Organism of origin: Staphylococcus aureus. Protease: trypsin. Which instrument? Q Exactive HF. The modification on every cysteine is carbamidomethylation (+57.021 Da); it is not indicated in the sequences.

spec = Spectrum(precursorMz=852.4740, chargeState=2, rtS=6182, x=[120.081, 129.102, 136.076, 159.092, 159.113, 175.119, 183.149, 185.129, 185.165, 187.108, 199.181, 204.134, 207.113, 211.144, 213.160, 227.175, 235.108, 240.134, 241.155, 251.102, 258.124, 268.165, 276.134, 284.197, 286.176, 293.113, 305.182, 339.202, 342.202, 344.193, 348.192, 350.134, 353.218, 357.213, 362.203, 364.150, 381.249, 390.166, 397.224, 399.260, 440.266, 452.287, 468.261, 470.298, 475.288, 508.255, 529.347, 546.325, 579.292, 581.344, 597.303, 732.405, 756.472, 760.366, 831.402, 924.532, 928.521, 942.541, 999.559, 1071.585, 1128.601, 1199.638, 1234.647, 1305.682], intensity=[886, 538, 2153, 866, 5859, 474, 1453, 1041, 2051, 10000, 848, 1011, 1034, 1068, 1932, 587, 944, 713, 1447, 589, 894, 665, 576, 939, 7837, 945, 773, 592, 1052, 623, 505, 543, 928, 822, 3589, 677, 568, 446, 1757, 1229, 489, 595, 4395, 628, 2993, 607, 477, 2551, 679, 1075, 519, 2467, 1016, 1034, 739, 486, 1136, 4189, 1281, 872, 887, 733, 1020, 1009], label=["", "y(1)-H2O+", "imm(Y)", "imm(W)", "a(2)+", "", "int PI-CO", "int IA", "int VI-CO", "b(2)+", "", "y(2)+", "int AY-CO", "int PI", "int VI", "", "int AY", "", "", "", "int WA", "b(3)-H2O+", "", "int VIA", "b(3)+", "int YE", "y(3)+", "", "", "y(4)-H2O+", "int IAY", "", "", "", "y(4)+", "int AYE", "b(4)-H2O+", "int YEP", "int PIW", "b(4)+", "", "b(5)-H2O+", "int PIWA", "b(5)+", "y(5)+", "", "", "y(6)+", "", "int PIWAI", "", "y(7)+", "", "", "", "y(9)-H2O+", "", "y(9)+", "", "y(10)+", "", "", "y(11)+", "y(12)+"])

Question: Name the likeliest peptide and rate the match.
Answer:
1) SVVIAYEPIWAIGTGK 0.99
Looks chimeric with: LLDYAEAGDNIGALLR, charge 2, m/z 852.45; its peaks: y(1)+ 175.119, b(2)+ 227.175, b(3)+ 342.202, y(5)+ 529.347, y(7)+ 756.472, y(9)+ 928.521, y(10)+ 999.559, y(11)+ 1128.601, y(12)+ 1199.638